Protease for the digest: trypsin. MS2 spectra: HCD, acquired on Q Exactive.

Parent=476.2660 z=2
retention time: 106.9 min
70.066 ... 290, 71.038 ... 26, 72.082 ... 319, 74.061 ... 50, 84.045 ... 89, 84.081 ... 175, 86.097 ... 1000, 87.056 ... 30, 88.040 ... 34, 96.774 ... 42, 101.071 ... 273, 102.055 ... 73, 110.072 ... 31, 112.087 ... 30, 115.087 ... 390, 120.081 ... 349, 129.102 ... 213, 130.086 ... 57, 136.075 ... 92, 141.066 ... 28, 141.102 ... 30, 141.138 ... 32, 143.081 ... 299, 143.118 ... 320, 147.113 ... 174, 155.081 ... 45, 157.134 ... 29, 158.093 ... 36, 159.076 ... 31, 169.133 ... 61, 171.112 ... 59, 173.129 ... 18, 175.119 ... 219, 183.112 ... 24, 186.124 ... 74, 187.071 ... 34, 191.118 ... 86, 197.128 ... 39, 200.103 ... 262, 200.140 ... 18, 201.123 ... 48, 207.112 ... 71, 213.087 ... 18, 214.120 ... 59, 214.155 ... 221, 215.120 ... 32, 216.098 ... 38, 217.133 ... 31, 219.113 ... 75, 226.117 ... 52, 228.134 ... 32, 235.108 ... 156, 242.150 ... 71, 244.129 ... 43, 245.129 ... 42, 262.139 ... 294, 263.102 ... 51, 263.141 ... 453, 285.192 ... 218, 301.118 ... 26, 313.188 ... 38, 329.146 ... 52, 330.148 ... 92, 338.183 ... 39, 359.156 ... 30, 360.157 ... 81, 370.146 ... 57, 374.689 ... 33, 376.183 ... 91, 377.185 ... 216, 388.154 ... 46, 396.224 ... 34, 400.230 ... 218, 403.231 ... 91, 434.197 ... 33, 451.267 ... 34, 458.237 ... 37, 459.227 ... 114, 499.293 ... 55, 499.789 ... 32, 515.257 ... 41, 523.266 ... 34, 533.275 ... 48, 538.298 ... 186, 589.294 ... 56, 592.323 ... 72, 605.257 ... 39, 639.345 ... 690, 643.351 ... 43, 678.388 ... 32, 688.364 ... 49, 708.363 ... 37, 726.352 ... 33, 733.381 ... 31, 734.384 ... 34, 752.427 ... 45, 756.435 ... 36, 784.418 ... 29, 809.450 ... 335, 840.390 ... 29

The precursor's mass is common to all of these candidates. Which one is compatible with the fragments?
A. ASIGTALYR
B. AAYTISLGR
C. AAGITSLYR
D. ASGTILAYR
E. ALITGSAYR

Answer: C
Matched b and y ions per candidate: 4 for A, 3 for B, 10 for C, 4 for D and 2 for E.

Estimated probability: 0.99
Annotated peaks:
m/z 74.061: imm(T)
m/z 86.097: imm(L/I)
m/z 112.087: imm(R-17)
m/z 115.087: a2
m/z 136.075: imm(Y)
m/z 143.081: b2
m/z 158.093: y1-17
m/z 175.119: y1
m/z 200.103: b3
m/z 242.150: int(AGI)
m/z 285.192: a4
m/z 313.188: b4
m/z 338.183: y2
m/z 396.224: b5-18
m/z 451.267: y3
m/z 538.298: y4
m/z 639.345: y5
m/z 752.427: y6
m/z 809.450: y7